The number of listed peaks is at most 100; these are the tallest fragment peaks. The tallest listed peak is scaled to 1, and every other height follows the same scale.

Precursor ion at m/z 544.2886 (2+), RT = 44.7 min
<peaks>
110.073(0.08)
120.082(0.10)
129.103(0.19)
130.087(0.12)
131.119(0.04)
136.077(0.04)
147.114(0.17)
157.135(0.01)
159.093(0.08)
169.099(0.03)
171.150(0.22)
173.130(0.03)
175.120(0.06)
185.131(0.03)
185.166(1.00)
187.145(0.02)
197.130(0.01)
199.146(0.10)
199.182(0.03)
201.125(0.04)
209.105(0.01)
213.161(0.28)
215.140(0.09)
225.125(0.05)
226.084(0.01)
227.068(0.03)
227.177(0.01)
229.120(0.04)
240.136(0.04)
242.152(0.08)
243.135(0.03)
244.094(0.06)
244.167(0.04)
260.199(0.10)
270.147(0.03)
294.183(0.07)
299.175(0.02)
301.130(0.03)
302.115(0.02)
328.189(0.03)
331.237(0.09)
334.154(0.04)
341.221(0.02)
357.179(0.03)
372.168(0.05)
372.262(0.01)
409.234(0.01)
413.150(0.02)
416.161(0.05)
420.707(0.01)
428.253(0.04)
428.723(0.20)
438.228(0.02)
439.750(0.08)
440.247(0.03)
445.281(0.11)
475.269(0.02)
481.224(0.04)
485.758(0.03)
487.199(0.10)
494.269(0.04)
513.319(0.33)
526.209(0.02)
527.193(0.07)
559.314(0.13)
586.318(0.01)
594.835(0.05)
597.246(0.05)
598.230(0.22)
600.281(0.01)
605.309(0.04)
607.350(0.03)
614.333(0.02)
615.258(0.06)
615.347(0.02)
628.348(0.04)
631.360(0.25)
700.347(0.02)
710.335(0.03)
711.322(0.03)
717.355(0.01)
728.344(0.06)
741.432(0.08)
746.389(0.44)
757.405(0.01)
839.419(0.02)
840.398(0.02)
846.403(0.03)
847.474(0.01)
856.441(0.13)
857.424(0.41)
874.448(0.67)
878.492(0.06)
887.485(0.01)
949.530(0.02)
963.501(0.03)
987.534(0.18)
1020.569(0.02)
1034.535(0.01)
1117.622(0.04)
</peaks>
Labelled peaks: 147.114 -> y1, 260.199 -> y2, 331.237 -> y3, 445.281 -> y4, 631.360 -> y5, 746.389 -> y6, 874.448 -> y7, 987.534 -> y8, 494.269 -> y8++, 213.161 -> b2, 341.221 -> b3, 129.103 -> y1-H2O, 130.087 -> y1-NH3, 428.253 -> y4-NH3, 614.333 -> y5-NH3, 856.441 -> y7-H2O, 857.424 -> y7-NH3, 428.723 -> y7-H2O++, 485.758 -> y8-NH3++, 185.166 -> a2, 157.135 -> int AL-CO, 185.131 -> int AL, 242.152 -> int LQ, 244.094 -> int QD, 299.175 -> int NAL, 301.130 -> int WN, 302.115 -> int DW, 357.179 -> int LQD, 372.168 -> int WNA, 416.161 -> int DWN, 487.199 -> int DWNA, 159.093 -> Imm-W
Putative peptide: VLQDWNALK picked at isotope +1 (confidence 0.90)
Mods: none
Elemental formula: C50H79N13O14
Matched intensity: 61%
Bonds covered: 8 of 8
From protein: E3 ubiquitin-protein ligase UBR5 (UBR5, O95071)
Position in protein: 1332-1340
Measured neutral mass: 1086.563 Da (M+1 peak)

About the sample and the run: In terms of species, the sample is from Homo sapiens. Digestion of the proteins employed trypsin. The experiment used HCD for fragmentation.